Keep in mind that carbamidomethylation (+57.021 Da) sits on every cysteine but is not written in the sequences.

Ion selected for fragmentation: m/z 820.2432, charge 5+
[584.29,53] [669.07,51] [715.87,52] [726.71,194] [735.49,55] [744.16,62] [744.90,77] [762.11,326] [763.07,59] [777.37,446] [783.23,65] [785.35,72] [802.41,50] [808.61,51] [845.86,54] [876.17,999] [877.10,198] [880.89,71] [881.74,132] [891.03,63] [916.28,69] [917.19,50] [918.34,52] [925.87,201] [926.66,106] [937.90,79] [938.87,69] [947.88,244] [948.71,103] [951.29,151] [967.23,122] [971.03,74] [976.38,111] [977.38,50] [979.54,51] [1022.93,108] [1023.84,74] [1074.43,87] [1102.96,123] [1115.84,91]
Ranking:
* ALIVTADANEAVALSARNIPGVTVVEAN(+0.98)GINVLDVVNHEK (confidence 0.55)
* ALIVTADANEAVALSARNIPGVTVVEANGINVLDVVN(+0.98)HEK (confidence 0.20)
* ALIVTADANEAVALSARNIPGVTVVEANGIN(+0.98)VLDVVNHEK (confidence 0.15)
* other (confidence 0.10)
Precursor neutral mass: 4096.180 Da
Fragment matches (top candidate):
726.71 y13²⁺
762.11 y14²⁺
876.17 y16²⁺
891.03 b18²⁺
925.87 y17²⁺
976.38 y18²⁺
1074.43 b22²⁺
1102.96 y21²⁺
1115.84 b23-H2O²⁺

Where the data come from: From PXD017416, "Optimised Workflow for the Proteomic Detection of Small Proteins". Species: Bacillus subtilis subsp. subtilis str. 168. The sample: strain: 168 trp+; material: cells (intracellular proteins); extract: Lys-C digest; method: LTQ Orbitrap Elite, CID. Fragmentation method: CID. Fragment m/z values are accurate only to about 0.5.